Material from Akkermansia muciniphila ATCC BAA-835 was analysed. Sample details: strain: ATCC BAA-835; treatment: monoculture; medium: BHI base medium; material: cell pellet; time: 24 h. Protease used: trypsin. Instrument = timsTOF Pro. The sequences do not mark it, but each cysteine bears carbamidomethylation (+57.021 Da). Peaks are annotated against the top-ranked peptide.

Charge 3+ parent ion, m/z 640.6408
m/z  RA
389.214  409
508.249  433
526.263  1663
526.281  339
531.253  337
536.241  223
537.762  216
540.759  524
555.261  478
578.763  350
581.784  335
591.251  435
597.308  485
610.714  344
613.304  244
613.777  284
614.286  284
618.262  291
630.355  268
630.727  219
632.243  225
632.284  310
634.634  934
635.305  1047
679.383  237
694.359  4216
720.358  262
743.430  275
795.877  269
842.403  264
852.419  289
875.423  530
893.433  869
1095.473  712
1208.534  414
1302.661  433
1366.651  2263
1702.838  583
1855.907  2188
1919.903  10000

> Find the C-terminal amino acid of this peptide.
Arginine, i.e. R.

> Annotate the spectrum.
389.214 y3 +VDR
597.308 y5 +AH
694.359 y6 +P
578.763 y9²⁺ +EWM[Oxidation]
635.305 y10²⁺ +I
1366.651 y11 +P
795.877 y13²⁺ +SH
852.419 y14²⁺ +L
893.433 b8
613.777 b10²⁺ +WM[Oxidation]
1302.661 y11-CH4SO
536.241 b5-H2O
875.423 b8-H2O
531.253 b9-H2O²⁺
1208.534 b10-H2O
634.634 precursor-H2O³⁺
1919.903 precursor
526.263 internal PIEW

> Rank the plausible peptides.
ESLSHPIEWM[Oxidation]PAHVDR
ID confidence: very high
Alternative assignments: none

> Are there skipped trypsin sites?
The peptide contains none.